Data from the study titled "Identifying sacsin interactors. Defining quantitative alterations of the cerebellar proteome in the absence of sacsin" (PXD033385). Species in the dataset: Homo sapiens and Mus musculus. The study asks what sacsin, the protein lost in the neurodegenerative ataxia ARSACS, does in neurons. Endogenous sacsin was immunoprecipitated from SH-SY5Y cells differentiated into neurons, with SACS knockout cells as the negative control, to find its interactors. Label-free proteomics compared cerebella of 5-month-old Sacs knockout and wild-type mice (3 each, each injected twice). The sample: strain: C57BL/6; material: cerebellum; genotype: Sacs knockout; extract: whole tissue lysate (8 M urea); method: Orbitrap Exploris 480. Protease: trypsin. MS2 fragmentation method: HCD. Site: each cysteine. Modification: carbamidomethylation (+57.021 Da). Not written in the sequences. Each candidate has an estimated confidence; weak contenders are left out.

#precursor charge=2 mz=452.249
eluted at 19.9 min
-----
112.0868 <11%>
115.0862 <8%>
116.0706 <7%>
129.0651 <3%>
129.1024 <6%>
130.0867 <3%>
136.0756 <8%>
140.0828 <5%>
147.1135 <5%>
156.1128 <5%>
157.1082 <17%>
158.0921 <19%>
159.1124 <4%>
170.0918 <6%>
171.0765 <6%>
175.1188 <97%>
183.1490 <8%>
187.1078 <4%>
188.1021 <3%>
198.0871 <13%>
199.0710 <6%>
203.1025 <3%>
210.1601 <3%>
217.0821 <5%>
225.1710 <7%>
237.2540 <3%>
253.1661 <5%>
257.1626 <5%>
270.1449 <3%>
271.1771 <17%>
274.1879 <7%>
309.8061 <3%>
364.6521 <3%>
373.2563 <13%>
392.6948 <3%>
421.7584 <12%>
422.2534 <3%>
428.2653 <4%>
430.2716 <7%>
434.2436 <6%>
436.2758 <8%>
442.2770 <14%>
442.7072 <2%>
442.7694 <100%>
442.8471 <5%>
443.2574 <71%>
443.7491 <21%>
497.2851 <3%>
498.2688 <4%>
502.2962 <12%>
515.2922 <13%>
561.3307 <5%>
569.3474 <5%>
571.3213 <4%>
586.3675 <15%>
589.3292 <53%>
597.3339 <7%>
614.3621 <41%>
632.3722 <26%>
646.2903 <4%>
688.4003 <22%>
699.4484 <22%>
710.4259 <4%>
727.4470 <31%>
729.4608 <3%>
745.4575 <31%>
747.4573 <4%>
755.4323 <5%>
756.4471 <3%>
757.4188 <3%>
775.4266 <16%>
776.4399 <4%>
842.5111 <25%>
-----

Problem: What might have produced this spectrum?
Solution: QSVSEVVR
Certainty: 0.99
Lower-ranked matches: none found

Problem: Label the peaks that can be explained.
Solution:
mz,ion
175.12,y1
589.33,y5
688.40,y6
158.09,y1-NH3
157.11,y1-H2O
775.43,y7
373.26,y3
198.09,b2-H2O
502.30,y4
112.09,imm R-NH3
274.19,y2
199.07,b2-NH3
257.16,y2-NH3
571.32,y5-H2O
188.10,a2
757.42,y7-H2O

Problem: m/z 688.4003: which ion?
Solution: That's y6 at m/z 688.4003, in other words the last 6 residues (VSEVVR), charge 1+.

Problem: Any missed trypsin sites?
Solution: Zero missed sites.

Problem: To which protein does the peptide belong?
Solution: Dedicator of cytokinesis protein 9 (DOCK9, Q9BZ29, Homo sapiens), residues 31 to 38 (not unique: other genes encoding it, 1).

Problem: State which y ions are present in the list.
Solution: y1, y2, y3, y4, y5, y6 and y7.